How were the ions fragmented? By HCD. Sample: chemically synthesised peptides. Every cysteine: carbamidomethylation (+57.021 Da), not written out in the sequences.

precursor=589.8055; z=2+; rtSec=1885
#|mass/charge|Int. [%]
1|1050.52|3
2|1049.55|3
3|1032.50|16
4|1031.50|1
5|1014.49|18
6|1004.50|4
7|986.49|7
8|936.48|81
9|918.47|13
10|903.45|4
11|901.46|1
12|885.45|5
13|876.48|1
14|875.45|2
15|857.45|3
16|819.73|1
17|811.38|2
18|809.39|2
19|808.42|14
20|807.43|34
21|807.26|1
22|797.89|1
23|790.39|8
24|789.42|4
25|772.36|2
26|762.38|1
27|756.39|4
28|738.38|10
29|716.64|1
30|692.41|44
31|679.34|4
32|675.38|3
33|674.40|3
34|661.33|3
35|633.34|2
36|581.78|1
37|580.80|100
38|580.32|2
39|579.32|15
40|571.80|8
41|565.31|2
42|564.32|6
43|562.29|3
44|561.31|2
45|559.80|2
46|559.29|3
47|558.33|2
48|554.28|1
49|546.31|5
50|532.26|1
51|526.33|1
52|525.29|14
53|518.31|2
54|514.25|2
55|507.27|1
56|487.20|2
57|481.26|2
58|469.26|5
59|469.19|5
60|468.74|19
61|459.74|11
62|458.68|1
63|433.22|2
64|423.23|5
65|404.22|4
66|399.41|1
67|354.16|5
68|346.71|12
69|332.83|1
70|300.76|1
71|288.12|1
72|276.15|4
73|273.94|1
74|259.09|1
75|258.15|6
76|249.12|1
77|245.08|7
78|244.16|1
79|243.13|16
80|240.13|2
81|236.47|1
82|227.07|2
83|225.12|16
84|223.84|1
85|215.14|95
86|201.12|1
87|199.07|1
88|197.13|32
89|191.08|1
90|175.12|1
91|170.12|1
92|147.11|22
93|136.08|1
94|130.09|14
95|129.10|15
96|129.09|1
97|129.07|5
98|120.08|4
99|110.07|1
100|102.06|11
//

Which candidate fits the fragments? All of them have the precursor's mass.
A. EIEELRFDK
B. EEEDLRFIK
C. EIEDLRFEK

Selected: C, EIEDLRFEK. b and y ion matches: 10 for A, 6 for B and 17 for C.

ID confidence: 99%
Ion assignments: [(102.06, "a(1)"), (120.08, "immonium F"), (129.10, "y(1)-H2O"), (130.09, "y(1)-NH3"), (147.11, "y(1)"), (215.14, "a(2)"), (225.12, "b(2)-H2O"), (227.07, "int. ED-H2O"), (243.13, "b(2)"), (245.08, "int. ED"), (258.15, "y(2)-H2O"), (276.15, "y(2)"), (346.71, "y(5)^2"), (354.16, "b(3)-H2O"), (404.22, "y(6)^2"), (423.23, "y(3)"), (433.22, "int. RFE"), (459.74, "y(7)-H2O^2"), (468.74, "y(7)^2"), (469.19, "b(4)-H2O"), (487.20, "b(4)"), (525.29, "y(8)^2"), (546.31, "int. LRFE"), (561.31, "y(4)-H2O"), (562.29, "y(4)-NH3"), (579.32, "y(4)"), (580.80, "precursor-H2O^2"), (674.40, "y(5)-H2O"), (675.38, "y(5)-NH3"), (692.41, "y(5)"), (738.38, "b(6)-H2O"), (756.39, "b(6)"), (789.42, "y(6)-H2O"), (807.43, "y(6)"), (885.45, "b(7)-H2O"), (903.45, "b(7)"), (918.47, "y(7)-H2O"), (936.48, "y(7)"), (1004.50, "a(8)"), (1014.49, "b(8)-H2O"), (1032.50, "b(8)"), (1049.55, "y(8)")]